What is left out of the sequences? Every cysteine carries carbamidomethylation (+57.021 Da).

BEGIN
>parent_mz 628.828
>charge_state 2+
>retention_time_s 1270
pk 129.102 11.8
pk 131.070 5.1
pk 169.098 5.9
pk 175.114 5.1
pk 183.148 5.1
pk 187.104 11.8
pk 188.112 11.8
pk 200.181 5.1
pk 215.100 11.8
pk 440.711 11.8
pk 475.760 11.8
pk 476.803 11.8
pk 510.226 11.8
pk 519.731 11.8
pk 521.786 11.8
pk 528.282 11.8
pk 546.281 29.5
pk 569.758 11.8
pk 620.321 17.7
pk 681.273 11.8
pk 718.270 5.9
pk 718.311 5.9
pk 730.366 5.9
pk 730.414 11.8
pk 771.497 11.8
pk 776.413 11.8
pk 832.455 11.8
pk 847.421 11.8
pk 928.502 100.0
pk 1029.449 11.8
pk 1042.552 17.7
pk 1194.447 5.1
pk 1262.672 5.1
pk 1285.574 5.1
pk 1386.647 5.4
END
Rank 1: DVNPTLAELER
Confidence: 0.90
Share of listed intensity explained: 49%
Cleavages seen: 4 of 10
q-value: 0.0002
Observed mass: 1255.641 Da
Peak assignments: 215.100 b2, 510.226 b5-NH3, 521.786 y9++, 528.282 y4-H2O, 546.281 y4, 620.321 prec-NH3++, 730.414 y6, 928.502 y8, 1042.552 y9

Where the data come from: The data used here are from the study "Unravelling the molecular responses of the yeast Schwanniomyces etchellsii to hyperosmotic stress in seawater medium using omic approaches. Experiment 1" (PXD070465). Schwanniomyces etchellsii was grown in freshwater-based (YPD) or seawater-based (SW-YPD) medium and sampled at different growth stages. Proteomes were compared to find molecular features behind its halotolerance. Recorded for this sample: organism: Schwanniomyces etchellsii; strain: CECT 11406; material: yeast cells. Digestion of the proteins employed trypsin. Instrument = TripleTOF 6600+.